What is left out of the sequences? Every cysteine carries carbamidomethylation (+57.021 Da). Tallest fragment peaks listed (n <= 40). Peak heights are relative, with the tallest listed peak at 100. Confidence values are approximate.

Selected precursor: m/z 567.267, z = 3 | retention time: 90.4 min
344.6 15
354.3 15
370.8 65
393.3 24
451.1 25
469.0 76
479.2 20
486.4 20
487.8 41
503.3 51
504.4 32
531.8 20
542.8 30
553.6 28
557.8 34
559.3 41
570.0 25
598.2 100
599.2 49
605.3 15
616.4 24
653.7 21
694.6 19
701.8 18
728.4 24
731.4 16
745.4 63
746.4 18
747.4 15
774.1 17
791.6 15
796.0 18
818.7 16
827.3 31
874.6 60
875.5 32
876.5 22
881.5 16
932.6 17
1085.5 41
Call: DPQQEPMEEIENLK
Match confidence: 0.90
Modified residues: none
Monoisotopic mass: 1698.7771 Da
Backbone bonds with an ion: 5 of 13
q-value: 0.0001
Residues whose order the peaks leave open: D1-E5, P6-M7, E11-K14
Peak identities:
598.2  b5
745.4  y6
874.6  y7
503.3  y4
875.5  y7 isotope
542.8  b9++
451.1  b4-H2O
616.4  y5 or y10++
728.4  y6-NH3
746.4  y6 isotope

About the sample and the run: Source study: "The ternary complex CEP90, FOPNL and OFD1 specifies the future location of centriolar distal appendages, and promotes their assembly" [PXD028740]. The sample was taken from Homo sapiens. Experimental condition: strain: HEK293 Flp-In T-REx; material: centrosome-nucleus complexes; extract: streptavidin pull-down (BioID). Digestion: trypsin. Acquisition: CID on Orbitrap Fusion. Fragment masses are of low resolution, good to about 0.5 m/z.